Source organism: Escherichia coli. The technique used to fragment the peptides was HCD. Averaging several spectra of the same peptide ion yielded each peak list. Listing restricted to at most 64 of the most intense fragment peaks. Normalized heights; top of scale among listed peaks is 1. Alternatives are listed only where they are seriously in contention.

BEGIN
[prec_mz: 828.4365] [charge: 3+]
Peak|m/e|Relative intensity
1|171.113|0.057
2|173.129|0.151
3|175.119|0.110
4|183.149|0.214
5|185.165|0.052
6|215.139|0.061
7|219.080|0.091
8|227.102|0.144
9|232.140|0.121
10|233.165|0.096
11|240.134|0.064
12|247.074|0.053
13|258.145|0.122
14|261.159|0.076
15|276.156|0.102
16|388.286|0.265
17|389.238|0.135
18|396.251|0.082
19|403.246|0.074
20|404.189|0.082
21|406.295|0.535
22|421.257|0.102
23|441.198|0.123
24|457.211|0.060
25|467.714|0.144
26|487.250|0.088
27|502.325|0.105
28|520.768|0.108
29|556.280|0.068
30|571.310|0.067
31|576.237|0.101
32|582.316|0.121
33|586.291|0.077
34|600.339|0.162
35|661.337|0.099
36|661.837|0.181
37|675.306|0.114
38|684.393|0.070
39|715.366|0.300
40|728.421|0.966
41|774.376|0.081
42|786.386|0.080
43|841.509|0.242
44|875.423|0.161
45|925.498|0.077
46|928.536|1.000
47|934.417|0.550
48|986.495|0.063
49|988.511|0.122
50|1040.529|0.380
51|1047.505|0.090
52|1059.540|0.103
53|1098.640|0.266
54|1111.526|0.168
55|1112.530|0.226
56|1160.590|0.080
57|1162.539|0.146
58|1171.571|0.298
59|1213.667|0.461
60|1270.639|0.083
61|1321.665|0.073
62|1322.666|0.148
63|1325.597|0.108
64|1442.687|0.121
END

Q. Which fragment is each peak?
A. 928.536 y8+, 728.421 y6+, 1213.667 y11+, 1040.529 b10+, 715.366 b7+, 1171.571 b11+, 1098.640 y10+, 841.509 y7+, 600.339 b6+, 227.102 internal PE, 389.238 y3+, 441.198 internal DPLD, 258.145 y2-H2O+, 1442.687 b14+, 582.316 internal PELLE, 520.768 b10++, 502.325 y4+, 276.156 y2+, 421.257 y7++, 219.080 internal DM-CO, 487.250 b5+, 1270.639 b12+, 1160.590 b22-NH3++, 925.498 b9+, 586.291 b11++, 556.280 internal PLDMV, 457.211 internal PLDM, 171.113 internal GI, 247.074 internal DM

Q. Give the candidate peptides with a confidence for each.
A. SKGN(+0.98)VIDPLDMVDGISLPELLEK (very strong)

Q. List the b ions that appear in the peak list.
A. b5, b6, b7, b9, b10, b11, b12 and b14.

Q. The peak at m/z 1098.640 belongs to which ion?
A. That peak, m/z 1098.640, is y10+: the last 10 residues (GISLPELLEK), charge 1+.

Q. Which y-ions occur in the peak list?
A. y2, y3, y4, y6, y7, y8, y10 and y11.